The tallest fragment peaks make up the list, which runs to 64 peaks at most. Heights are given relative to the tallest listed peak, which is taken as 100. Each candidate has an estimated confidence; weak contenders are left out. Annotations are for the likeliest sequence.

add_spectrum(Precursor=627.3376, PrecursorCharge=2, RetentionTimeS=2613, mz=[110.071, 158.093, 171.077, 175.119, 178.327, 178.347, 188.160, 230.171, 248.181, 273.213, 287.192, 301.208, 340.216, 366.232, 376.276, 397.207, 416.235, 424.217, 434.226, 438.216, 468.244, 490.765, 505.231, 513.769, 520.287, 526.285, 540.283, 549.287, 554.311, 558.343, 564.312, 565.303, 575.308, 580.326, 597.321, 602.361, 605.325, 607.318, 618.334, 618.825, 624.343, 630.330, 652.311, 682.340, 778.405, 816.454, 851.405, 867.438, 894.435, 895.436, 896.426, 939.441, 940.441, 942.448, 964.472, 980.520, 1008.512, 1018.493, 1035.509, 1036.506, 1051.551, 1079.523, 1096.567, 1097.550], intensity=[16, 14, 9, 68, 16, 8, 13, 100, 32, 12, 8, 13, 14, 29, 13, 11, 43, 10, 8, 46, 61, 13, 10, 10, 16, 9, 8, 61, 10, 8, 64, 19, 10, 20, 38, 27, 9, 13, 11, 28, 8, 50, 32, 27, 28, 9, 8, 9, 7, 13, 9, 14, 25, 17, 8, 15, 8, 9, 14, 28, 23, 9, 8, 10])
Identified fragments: 230.171: intact tag; 175.119: y1; 438.216: b2; 652.311: b4; 618.825: parent-NH3 2+; 602.361: y6; 980.520: a8; 158.093: y1-NH3; 895.436: b7; 301.208: b1; 273.213: a1; 618.334: parent-H2O 2+; 816.454: y8; 867.438: a7; 1008.512: b8
Proposed peptide: (+229.16)-ADVDAATLAR plus a sodium ion in place of a proton (+21.982 Da), site not determined
Reliability: high
Protein's organism: Homo sapiens

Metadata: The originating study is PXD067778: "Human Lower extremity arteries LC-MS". Taxonomy: Homo sapiens. Experimental condition: material: lower extremity artery. The protein sample was treated with trypsin for digestion. Run on TripleTOF 5600, fragmented with HCD.